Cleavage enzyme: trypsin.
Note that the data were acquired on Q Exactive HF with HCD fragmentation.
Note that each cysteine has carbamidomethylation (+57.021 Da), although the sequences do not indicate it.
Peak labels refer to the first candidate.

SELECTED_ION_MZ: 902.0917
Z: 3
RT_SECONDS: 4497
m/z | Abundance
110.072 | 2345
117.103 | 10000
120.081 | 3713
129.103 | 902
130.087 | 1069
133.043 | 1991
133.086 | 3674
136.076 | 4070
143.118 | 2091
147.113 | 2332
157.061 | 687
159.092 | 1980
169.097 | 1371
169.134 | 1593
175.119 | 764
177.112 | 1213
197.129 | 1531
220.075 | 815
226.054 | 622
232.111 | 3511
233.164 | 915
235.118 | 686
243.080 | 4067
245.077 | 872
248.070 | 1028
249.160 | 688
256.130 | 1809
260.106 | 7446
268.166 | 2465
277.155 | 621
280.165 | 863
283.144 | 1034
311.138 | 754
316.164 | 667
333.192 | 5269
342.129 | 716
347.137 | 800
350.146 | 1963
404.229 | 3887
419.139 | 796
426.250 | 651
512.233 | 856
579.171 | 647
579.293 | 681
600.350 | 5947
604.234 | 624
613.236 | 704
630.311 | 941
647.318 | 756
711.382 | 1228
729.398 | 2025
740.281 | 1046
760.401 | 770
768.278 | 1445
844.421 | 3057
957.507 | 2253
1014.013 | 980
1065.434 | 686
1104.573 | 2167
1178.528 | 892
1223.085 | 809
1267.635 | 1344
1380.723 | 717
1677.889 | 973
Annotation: 110.072 is H immonium, 120.081 is F immonium, 129.103 is y1-H2O+, 130.087 is y1-NH3+, 133.043 is C(cam) immonium, 136.076 is Y immonium, 147.113 is y1+, 159.092 is W immonium, 169.134 is int. PV-CO, 197.129 is int. PV, 220.075 is int. CS-CO, 232.111 is a2+, 235.118 is int. HP, 245.077 is int. DE, 248.070 is int. CS, 249.160 is int. LY-CO, 260.106 is b2+, 268.166 is int. PVA, 277.155 is int. LY, 283.144 is int. YF-CO, 311.138 is int. YF, 316.164 is y2-NH3+, 333.192 is y2+, 342.129 is int. DEP, 347.137 is b3+, 350.146 is int. PDH, 404.229 is y3+, 419.139 is int. STDD, 600.350 is y5+, 604.234 is b11-H2O++, 647.318 is int. PDHPTV, 711.382 is y6-H2O+, 729.398 is y6+, 844.421 is y7+, 957.507 is y8+, 1014.013 is y17++, 1104.573 is y9+, 1223.085 is y21++, 1267.635 is y10+, 1380.723 is y11+, 1677.889 is y14+
Potential peptides:
1. VCSTDDPDHPTVLYFLDEPVAWK (99%)
Modifications: only the fixed ones; Calculated mass: 2703.2527 Da; Mass error: +0.2 ppm; Matched intensity: 68%; Bond coverage: 14 of 22; Observed mass: 2703.253 Da; Residues whose order the peaks leave open: V1-C2, T4-D6, P7-H9, P10-V12, P19-V20